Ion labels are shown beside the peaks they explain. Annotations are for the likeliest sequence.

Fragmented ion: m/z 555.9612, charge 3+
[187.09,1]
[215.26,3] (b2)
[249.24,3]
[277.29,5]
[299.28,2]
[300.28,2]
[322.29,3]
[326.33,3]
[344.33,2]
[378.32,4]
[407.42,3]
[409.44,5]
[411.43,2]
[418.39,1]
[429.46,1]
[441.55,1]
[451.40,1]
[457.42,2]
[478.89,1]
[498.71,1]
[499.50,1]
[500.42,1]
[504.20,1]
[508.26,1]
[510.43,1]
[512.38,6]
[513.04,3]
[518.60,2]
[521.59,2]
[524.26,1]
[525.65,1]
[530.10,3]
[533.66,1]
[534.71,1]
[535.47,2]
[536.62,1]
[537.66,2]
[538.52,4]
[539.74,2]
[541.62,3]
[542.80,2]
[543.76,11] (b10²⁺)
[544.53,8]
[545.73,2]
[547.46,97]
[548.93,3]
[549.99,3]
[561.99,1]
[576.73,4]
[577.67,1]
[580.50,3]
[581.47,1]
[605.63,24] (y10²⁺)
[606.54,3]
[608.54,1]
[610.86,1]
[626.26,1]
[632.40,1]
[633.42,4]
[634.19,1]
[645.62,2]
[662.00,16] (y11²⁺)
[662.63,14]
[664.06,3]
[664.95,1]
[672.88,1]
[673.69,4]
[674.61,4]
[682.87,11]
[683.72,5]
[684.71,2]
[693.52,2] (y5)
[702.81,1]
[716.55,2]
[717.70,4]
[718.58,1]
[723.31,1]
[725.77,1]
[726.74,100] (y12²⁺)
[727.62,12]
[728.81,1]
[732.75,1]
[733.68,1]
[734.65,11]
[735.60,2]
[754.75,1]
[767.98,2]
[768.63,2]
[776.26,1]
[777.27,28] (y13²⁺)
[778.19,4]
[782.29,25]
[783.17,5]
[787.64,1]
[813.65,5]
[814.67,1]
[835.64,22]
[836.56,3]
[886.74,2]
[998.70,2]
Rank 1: LTEISVSDKLEEFR (99%)
Mass error: -0.2 ppm
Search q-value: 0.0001
Observed mass: 1664.862 Da

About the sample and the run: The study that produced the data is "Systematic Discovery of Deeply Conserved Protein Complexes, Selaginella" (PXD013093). The biological source of the sample is Selaginella moellendorffii. Experimental condition: run type: fraction series; material: green tissue; extract: native protein extract, size exclusion chromatography; fraction: SEC fraction 20. Protease used: trypsin. Measurements were performed with Orbitrap Fusion Lumos as the instrument. Fragment m/z values are accurate only to about 0.5.